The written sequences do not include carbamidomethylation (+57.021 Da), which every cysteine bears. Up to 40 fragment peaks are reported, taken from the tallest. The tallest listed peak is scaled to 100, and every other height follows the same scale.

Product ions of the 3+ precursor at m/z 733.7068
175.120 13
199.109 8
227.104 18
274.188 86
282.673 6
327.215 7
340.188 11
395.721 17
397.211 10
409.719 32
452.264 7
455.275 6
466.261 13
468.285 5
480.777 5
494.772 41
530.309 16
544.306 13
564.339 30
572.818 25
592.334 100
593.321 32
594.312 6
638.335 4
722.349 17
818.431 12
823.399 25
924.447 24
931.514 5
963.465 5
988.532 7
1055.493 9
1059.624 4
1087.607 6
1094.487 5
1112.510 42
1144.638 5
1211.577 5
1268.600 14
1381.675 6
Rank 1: GIRQHPELGVGMTTEGFDVR - almost certain
Cleavages seen: 13 of 19; From protein: Intraflagellar transport protein 70A (IFT70A, Q86WT1); Position in protein: 218-237; Protein's organism: Homo sapiens; Order taken from the database: G1-R3, P6-E7, E15-D18
Fragment ions: y1 +R = 175.12, y2 +V = 274.19, y6 = 722.35, y7 +T = 823.40, y8 +T = 924.45, y9 +M = 1055.49, y10 +G = 1112.51, y11 +V = 1211.58, y12 +G = 1268.60, y13 +L = 1381.68, b3 +GIR = 327.22, b4 +Q = 455.28, b5 +H = 592.33, b7 +PE = 818.43, b7++ = 409.72, b8 +L = 931.51, b8++ = 466.26, b9 +G = 988.53, b9++ = 494.77, b10 +V = 1087.61, b10++ = 544.31, b11 +G = 1144.64, b11++ = 572.82, b12++ +M = 638.34, b18++ = 963.47, a5 = 564.34, internal-PE-CO = 199.11, internal-PE = 227.10, internal-PEL = 340.19, internal-PELG = 397.21

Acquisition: The biological material was derived from Homo sapiens. The proteins were cleaved with trypsin. These are HCD spectra.